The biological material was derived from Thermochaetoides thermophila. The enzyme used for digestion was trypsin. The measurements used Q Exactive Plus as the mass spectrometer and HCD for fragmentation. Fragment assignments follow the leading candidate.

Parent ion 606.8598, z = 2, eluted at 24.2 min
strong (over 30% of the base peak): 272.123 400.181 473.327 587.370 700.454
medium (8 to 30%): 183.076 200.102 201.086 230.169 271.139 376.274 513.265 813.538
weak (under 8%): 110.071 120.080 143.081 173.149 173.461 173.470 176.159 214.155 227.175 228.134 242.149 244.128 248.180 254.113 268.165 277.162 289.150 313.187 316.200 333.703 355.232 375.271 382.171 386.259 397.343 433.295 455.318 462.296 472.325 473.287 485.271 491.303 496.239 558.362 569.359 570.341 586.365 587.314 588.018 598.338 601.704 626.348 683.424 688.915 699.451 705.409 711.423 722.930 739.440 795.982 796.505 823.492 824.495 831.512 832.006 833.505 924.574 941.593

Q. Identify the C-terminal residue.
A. Residue: lysine (K).

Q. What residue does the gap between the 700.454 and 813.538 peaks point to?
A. Subtraction gives 113.084, which matches the residue mass of leucine or isoleucine (L/I) (113.084).

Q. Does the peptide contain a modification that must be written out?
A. Yes, as follows: acetylation on the N-terminus and a TMT 6/10/11-plex tag on K9.

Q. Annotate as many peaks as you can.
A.
int AA: 143.08
b2-H2O: 183.08
int AQ: 200.10
b2: 201.09
int QL-CO: 214.16
int LL: 227.18
int LN: 228.13
intact tag: 230.17
int QL: 242.15
a3: 244.13
b3-H2O: 254.11
int AAQ: 271.14
b3: 272.12
int AQL: 313.19
int QLL: 355.23
y1: 376.27
b4-H2O: 382.17
b4: 400.18
y2-H2O: 455.32
y2: 473.33
a5: 485.27
b5-NH3: 496.24
b5: 513.27
y3-H2O: 569.36
y3-NH3: 570.34
y3: 587.37
b6: 626.35
y4-NH3: 683.42
y4: 700.45
y5-NH3: 796.51
y5: 813.54
y6-NH3: 924.57
y6: 941.59

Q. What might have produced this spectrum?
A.
  [Acetyl]-SAAQLLNPK[TMT6plex] [near certain, 99%]

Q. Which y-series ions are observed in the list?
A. y1, y2, y3, y4, y5 and y6.

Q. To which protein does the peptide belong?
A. T-complex protein 1 subunit zeta (CTHT_0019120, G0S2Z9, Chaetomium thermophilum), residues 2 to 10.

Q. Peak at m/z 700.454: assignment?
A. m/z 700.454 is assigned as y4, that is, the last 4 residues (LNPK), charge 1+.